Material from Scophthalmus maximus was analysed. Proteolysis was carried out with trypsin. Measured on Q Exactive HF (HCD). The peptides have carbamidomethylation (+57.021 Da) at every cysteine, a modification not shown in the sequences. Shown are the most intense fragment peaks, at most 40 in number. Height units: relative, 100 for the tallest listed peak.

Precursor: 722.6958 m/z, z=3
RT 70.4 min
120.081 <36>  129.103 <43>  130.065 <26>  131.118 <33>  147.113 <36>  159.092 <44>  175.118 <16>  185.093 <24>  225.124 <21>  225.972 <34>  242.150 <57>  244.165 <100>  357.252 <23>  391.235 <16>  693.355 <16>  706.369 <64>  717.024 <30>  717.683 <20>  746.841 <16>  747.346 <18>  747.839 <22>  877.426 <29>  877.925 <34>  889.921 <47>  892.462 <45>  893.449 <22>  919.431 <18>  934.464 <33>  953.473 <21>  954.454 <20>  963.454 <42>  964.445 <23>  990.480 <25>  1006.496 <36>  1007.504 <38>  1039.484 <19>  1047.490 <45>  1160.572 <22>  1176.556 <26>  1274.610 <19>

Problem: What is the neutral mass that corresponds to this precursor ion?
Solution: It comes to 2165.066 Da, via (m/z − 1.00728) × 3.

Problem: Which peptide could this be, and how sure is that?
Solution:
* KVGAM(ox)WTEAGLNWSDFLPK: very strong, 99%

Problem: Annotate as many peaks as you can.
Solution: {"y2": 244.165, "y6": 706.369, "internal AGL": 242.150, "b10": 1047.490, "y7": 892.462, "immonium W": 159.092, "y1-H2O": 129.103, "y8 13C": 1007.504, "immonium F": 120.081, "y8": 1006.496, "y1": 147.113, "prec-NH3+++": 717.024, "b9": 990.480, "y3": 357.252, "b11": 1160.572, "b12": 1274.610, "b8": 919.431}

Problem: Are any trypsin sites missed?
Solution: The peptide has 1, after K1.

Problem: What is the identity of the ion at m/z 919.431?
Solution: What appears at m/z 919.431 is b8, namely the first 8 residues (KVGAMWTE), charge 1+.

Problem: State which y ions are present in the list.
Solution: y1, y2, y3, y6, y7 and y8.